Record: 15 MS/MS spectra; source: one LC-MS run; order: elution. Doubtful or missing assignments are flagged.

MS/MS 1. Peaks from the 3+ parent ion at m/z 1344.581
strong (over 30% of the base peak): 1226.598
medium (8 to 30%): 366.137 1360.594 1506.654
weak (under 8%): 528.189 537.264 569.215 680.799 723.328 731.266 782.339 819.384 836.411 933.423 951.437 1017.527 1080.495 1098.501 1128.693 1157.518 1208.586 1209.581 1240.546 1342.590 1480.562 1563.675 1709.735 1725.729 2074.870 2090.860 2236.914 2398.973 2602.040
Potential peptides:
#1 LEEAHRAQQYYFDAAEAEAWM[Oxidation]SEQELYMMSEEK picked at isotope +2	very weak, 20%
#2 LEEAHRAQQYYFDAAEAEAWMSEQELYM[Oxidation]MSEEK picked at isotope +2	very weak, 20%
#3 LEEAHRAQQYYFDAAEAEAWMSEQELYMM[Oxidation]SEEK picked at isotope +2	very weak, 15%
#4 none of these	weak, 45%
Localization is not certain.
Ions assigned (top candidate): y18 = 2236.914 | y28²⁺ = 1725.729 | b10 = 1226.598 | y17-NH3 = 2090.860 | b10-H2O = 1208.586 | b10-NH3 = 1209.581

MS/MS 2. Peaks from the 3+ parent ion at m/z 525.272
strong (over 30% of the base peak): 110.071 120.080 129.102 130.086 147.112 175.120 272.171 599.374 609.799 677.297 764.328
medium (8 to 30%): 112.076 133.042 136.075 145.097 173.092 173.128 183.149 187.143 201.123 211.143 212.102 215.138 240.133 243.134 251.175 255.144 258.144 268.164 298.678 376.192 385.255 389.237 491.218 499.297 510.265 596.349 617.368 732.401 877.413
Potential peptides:
#1 [Formyl]-LTIGEGQQHHLGGAK	very weak, 30%
#2 LT[Formyl]IGEGQQHHLGGAK	very weak, 5%
#3 none of these	moderate, 65%
Localization is not certain.
Ions assigned (top candidate): y1 = 147.112 | y12²⁺ = 609.799 | b2 = 243.134 | y1-H2O = 129.102 | y1-NH3 = 130.086 | y2-NH3 = 201.123 | y3-NH3 = 258.144 | a2 = 215.138 | immonium H = 110.071

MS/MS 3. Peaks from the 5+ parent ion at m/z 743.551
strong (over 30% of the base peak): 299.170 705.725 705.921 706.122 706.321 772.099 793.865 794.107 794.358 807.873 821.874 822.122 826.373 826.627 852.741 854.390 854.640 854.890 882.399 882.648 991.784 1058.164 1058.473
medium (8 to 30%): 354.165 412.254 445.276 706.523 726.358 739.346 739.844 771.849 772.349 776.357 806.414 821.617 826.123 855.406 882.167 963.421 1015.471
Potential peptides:
#1 VAQLEAQC[Carbamidomethyl]QEPC[Carbamidomethyl]KDTVQIHDITGKDC[Carbamidomethyl]QDIANK picked at isotope +1	weak, 45%
#2 VAQLEAQC[Carbamidomethyl]Q[Deamidated]EPC[Carbamidomethyl]KDTVQIHDITGKDC[Carbamidomethyl]QDIANK	very weak, 15%
#3 VAQLEAQ[Deamidated]C[Carbamidomethyl]QEPC[Carbamidomethyl]KDTVQIHDITGKDC[Carbamidomethyl]QDIANK	very weak, 15%
#4 VAQLEAQC[Carbamidomethyl]QEPC[Carbamidomethyl]KDTVQ[Deamidated]IHDITGKDC[Carbamidomethyl]QDIANK	very weak, 10%
#5 none of these	very weak, 15%
Taxon: Homo sapiens
Ions assigned (top candidate): y4 = 445.276 | y8 = 963.421 | y13²⁺ = 739.346 | y14²⁺ = 807.873 | y22³⁺ = 852.741 | y25³⁺ = 991.784 | b3 = 299.170 | b4 = 412.254 | b13²⁺ = 771.849 | y15-H2O²⁺ = 855.406 | b8-H2O = 882.399 | y13²⁺ 13C = 739.844 | b13²⁺ 13C = 772.349

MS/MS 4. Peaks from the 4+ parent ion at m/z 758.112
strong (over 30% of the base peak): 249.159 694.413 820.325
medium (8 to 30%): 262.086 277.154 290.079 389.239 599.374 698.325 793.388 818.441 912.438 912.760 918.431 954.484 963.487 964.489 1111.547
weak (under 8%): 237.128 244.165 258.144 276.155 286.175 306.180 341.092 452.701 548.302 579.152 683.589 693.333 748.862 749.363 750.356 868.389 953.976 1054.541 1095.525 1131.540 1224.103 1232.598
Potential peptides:
#1 YIC[Carbamidomethyl]ENQDSISSKLKEC[Carbamidomethyl]C[Carbamidomethyl]EK[Carboxymethyl]PLLEK	very weak, 15%
#2 YIC[Carbamidomethyl]ENQDSISSK[Carboxymethyl]LKEC[Carbamidomethyl]C[Carbamidomethyl]EKPLLEK	very weak, 10%
#3 YIC[Carbamidomethyl]ENQDSISSKLK[Carboxymethyl]EC[Carbamidomethyl]C[Carbamidomethyl]EKPLLEK	very weak, 10%
#4 none of these	moderate, 65%
Localization is not certain.
Ions assigned (top candidate): y2 = 276.155 | y3 = 389.239 | y5 = 599.374 | y15²⁺ = 953.976 | y18²⁺ = 1111.547 | y20²⁺ = 1232.598 | y22³⁺ = 918.431 | b2 = 277.154 | y2-H2O = 258.144 | y20-NH3²⁺ = 1224.103 | a2 = 249.159 | internal-EC[Carbamidomethyl]C[Carbamidomethyl]E = 579.152 | y15²⁺ 13C = 954.484

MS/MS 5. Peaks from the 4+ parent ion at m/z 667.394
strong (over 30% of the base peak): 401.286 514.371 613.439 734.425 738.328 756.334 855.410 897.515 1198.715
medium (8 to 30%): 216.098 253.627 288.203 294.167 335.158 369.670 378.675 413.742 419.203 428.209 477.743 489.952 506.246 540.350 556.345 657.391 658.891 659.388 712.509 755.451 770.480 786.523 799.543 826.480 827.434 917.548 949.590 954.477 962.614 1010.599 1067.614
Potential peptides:
#1 LVLGFLWPLLTLTIC[Carbamidomethyl]YTFILLR picked at isotope +1	weak, 60%
#2 none of these	weak, 40%
Ions assigned: y2 = 288.203 | y3 = 401.286 | y4 = 514.371

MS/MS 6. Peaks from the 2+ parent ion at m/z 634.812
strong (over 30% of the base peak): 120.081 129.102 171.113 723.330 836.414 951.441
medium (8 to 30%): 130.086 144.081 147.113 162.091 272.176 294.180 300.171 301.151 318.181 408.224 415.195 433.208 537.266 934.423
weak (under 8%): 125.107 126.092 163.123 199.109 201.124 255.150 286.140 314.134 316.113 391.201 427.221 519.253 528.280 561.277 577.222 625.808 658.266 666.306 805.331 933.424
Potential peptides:
#1 FK[Acetyl]DLGEENFK	strong, 85%
#2 none of these	very weak, 15%
Monoisotopic mass: 1267.6085 Da
Taxon: Homo sapiens
Ions assigned: y1 = 147.113 | y2 = 294.180 | y3 = 408.224 | y4 = 537.266 | y5 = 666.306 | y6 = 723.330 | y7 = 836.414 | y8 = 951.441 | y9²⁺ = 561.277 | b2 = 318.181 | b3 = 433.208 | y1-H2O = 129.102 | y1-NH3 = 130.086 | y3-NH3 = 391.201 | y4-H2O = 519.253 | y8-H2O = 933.424 | y8-NH3 = 934.423 | b2-H2O = 300.171 | b2-NH3 = 301.151 | b3-H2O = 415.195 | b4-H2O = 528.280 | p-H2O²⁺ = 625.808 | internal-LG = 171.113 | internal-K[Acetyl]D = 286.140 | internal-GEE = 316.113 | immonium F = 120.081 | immonium K(ac)-NH3 = 126.092

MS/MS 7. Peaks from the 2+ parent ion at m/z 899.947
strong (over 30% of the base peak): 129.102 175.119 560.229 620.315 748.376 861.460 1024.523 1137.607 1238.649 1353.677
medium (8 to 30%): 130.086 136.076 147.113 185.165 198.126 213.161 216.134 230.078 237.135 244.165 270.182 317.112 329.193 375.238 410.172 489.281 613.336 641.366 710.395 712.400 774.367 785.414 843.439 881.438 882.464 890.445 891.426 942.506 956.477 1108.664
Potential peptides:
#1 DNSKNT[Formyl]LHLQMNSLR	weak, 40%
#2 DNSK[Formyl]NTLHLQMNSLR	very weak, 35%
#3 DNS[Formyl]KNTLHLQMNSLR	very weak, 15%
#4 none of these	very weak, 10%
Localization is not certain.
Taxon: Homo sapiens
Ions assigned (top candidate): y1 = 175.119 | y3 = 375.238 | y4 = 489.281 | y5 = 620.315 | y6 = 748.376 | y7 = 861.460 | y13²⁺ = 785.414 | b2 = 230.078 | b3 = 317.112 | y7-H2O = 843.439 | p-NH3²⁺ = 891.426

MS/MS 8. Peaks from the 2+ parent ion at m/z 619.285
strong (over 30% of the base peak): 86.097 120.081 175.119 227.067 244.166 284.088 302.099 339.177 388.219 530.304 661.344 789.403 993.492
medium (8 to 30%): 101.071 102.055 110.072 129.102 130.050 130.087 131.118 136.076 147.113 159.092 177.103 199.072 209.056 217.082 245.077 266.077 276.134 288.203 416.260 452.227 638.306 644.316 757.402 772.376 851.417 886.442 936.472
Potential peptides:
#1 [Acetyl]-DSGFQMNQLR	strong, 85%
#2 none of these	very weak, 15%
Monoisotopic mass: 1236.5557 Da
Taxon: Homo sapiens
Ions assigned: y1 = 175.119 | y2 = 288.203 | y3 = 416.260 | y4 = 530.304 | y5 = 661.344 | y6 = 789.403 | y7 = 936.472 | y8 = 993.492 | b2 = 245.077 | b3 = 302.099 | y5-NH3 = 644.316 | y6-NH3 = 772.376 | b2-H2O = 227.067 | b3-H2O = 284.088 | a1 = 130.050 | a2 = 217.082 | internal-FQ = 276.134 | immonium L/I = 86.097 | immonium Q = 101.071 | immonium F = 120.081

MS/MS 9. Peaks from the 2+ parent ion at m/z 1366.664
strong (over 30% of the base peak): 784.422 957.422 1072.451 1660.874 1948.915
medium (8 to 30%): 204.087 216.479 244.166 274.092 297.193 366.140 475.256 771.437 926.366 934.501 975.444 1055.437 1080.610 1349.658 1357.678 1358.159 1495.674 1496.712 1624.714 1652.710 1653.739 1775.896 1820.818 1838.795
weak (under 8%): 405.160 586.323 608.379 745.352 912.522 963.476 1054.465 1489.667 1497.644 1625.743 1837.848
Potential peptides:
#1 C[Carbamidomethyl]PFPSRPDN[Deamidated]GFVNYPAKPTLYYK	strong, 90%
Monoisotopic mass: 2731.3105 Da
Taxon: Homo sapiens
Ions assigned: y4 = 586.323 | y6 = 784.422 | y7 = 912.522 | y9 = 1080.610 | y14 = 1660.874 | y15 = 1775.896 | b3 = 405.160 | b6 = 745.352 | b8 = 957.422 | b9 = 1072.451 | b13 = 1489.667 | b14 = 1652.710 | b16 = 1820.818 | b17 = 1948.915 | b9-NH3 = 1055.437 | a14 = 1624.714 | p-H2O²⁺ = 1357.678 | p-NH3²⁺ = 1358.159 | internal-PAK = 297.193 | internal-PTLY = 475.256 | internal-PAKPTL = 608.379

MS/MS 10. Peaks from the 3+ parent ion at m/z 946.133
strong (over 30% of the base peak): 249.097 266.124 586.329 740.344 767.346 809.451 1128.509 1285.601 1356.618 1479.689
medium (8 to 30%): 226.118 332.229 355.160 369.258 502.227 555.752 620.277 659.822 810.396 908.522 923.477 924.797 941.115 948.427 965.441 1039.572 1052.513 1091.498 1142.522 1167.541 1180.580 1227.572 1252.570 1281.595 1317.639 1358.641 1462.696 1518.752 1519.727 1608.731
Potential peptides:
#1 LVRPEVDVMC[Carbamidomethyl]TAFHDNEETFLK[Carboxymethyl]K	very weak, 30%
#2 none of these	moderate, 70%
Ions assigned: y10²⁺ = 659.822 | b3 = 369.258 | b7 = 809.451 | b8 = 908.522 | b9 = 1039.572 | b13 = 1518.752 | b21²⁺ = 1252.570 | y12-NH3 = 1519.727 | y13-H2O²⁺ = 810.396

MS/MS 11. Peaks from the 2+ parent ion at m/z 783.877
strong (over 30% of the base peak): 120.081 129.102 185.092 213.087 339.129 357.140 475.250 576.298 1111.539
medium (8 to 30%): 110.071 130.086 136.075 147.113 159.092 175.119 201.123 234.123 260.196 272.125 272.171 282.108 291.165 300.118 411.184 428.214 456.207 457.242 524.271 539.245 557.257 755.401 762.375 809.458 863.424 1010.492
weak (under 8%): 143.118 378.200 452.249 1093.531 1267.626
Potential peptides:
#1 [Delta:H(2)C(2)]-DASGVTFTWTPSSGK	strong, 90%
Monoisotopic mass: 1565.7362 Da
Taxon: Homo sapiens
Ions assigned: y1 = 147.113 | y3 = 291.165 | y4 = 378.200 | y5 = 475.250 | y6 = 576.298 | y7 = 762.375 | y8 = 863.424 | y9 = 1010.492 | y10 = 1111.539 | y12 = 1267.626 | b2 = 213.087 | b3 = 300.118 | b4 = 357.140 | b5 = 456.207 | b6 = 557.257 | y1-H2O = 129.102 | y1-NH3 = 130.086 | y5-H2O = 457.242 | y10-H2O = 1093.531 | b3-H2O = 282.108 | b4-H2O = 339.129 | b6-H2O = 539.245 | a2 = 185.092 | a3 = 272.125 | a5 = 428.214 | internal-VT = 201.123 | immonium F = 120.081 | immonium W = 159.092

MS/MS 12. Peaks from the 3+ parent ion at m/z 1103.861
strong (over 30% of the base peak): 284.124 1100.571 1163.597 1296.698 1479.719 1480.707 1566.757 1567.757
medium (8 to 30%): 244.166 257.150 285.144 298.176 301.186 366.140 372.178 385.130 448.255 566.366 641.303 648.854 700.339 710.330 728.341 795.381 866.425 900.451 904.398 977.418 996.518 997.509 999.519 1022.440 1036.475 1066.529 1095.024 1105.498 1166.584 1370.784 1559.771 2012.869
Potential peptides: unknown

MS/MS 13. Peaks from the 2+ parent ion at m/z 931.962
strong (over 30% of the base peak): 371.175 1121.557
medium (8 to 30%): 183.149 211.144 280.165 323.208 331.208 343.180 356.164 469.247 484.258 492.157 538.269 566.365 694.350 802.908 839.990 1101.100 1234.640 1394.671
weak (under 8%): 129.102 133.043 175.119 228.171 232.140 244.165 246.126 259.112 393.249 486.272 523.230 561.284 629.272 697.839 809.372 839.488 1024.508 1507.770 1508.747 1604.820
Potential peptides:
#1 [Formyl]-VMPIC[Carbamidomethyl]LPSKDYAEVGR	strong, 90%
Monoisotopic mass: 1861.9066 Da
Taxon: Homo sapiens
Ions assigned: y1 = 175.119 | y2 = 232.140 | y3 = 331.208 | y6 = 694.350 | y7 = 809.372 | y9 = 1024.508 | y10 = 1121.557 | y10²⁺ = 561.284 | y11 = 1234.640 | y12 = 1394.671 | y12²⁺ = 697.839 | y13 = 1507.770 | y14 = 1604.820 | y14²⁺ = 802.908 | b2 = 259.112 | b3 = 356.164 | b4 = 469.247 | b5 = 629.272 | internal-PI-CO = 183.149 | internal-PI = 211.144 | internal-PIC[Carbamidomethyl] = 371.175 | internal-PIC[Carbamidomethyl]L = 484.258 | immonium C(cam) = 133.043

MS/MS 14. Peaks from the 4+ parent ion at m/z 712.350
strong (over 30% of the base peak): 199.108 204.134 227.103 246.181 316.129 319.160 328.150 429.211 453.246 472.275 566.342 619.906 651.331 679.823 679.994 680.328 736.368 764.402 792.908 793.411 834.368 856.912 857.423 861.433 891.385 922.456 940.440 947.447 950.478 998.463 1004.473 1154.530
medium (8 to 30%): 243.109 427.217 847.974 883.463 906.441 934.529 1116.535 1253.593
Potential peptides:
#1 SM[Oxidation]GGKEDLIWELLNQAQEHFGKD[Carbamidomethyl]K	very weak, 15%
#2 SM[Oxidation]GGKEDLIWELLNQAQEHFGKDK[Carbamidomethyl]	very weak, 10%
#3 SM[Oxidation]GGKEDLIWELLNQAQEHFGK[Carbamidomethyl]DK	very weak, 5%
#4 SM[Oxidation]GGKEDLIWELLNQAQEH[Carbamidomethyl]FGKDK	very weak, 5%
#5 none of these	moderate, 65%
Localization is not certain.
Ions assigned (top candidate): y2 = 319.160 | y9 = 1116.535 | y11²⁺ = 679.823 | y12²⁺ = 736.368 | y13²⁺ = 792.908 | y14²⁺ = 857.423 | y15²⁺ = 950.478 | b8 = 834.368 | b9 = 947.447 | b15-H2O²⁺ = 856.912 | internal-IWE = 429.211 | y11²⁺ 13C = 680.328 | y13²⁺ 13C = 793.411

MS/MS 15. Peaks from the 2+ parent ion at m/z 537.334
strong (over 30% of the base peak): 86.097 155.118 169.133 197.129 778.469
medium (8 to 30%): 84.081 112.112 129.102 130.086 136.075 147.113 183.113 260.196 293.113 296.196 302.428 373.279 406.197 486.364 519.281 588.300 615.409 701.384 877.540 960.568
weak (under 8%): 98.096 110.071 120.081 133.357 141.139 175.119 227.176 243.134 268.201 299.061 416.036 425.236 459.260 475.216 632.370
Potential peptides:
#1 [Delta:H(2)C(2)]-LGVYELLLK	strong, 85%
#2 none of these	very weak, 15%
Monoisotopic mass: 1072.6532 Da
Taxon: Homo sapiens
Ions assigned: y1 = 147.113 | y2 = 260.196 | y3 = 373.279 | y4 = 486.364 | y5 = 615.409 | y6 = 778.469 | y7 = 877.540 | b2 = 197.129 | b3 = 296.196 | b4 = 459.260 | b5 = 588.300 | b6 = 701.384 | y1-H2O = 129.102 | y1-NH3 = 130.086 | a1 = 112.112 | a2 = 169.133 | a3 = 268.201 | internal-LL = 227.176 | internal-EL = 243.134 | internal-YE = 293.113 | internal-YEL = 406.197 | internal-YELL = 519.281 | immonium K-NH3 = 84.081 | immonium L/I = 86.097 | immonium Y = 136.075

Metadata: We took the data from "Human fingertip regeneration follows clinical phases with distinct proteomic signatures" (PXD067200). The sample under study is from Homo sapiens. Human fingertip amputations were treated with a silicone finger cap with a reservoir from which wound fluid was collected at regular intervals during regeneration. Wound fluid proteomes were profiled by gel-based LC-MS/MS to characterize four clinically defined regeneration phases (coagulation, hypergranulation, proliferation, epithelialization). Each wound fluid sample was separated on a gel and cut into several regions that were measured separately. Experimental condition: material: wound fluid; clinical group: fingertip amputation wound; treatment: silicone finger cap. Cleaved with trypsin. Which instrument? Q Exactive HF.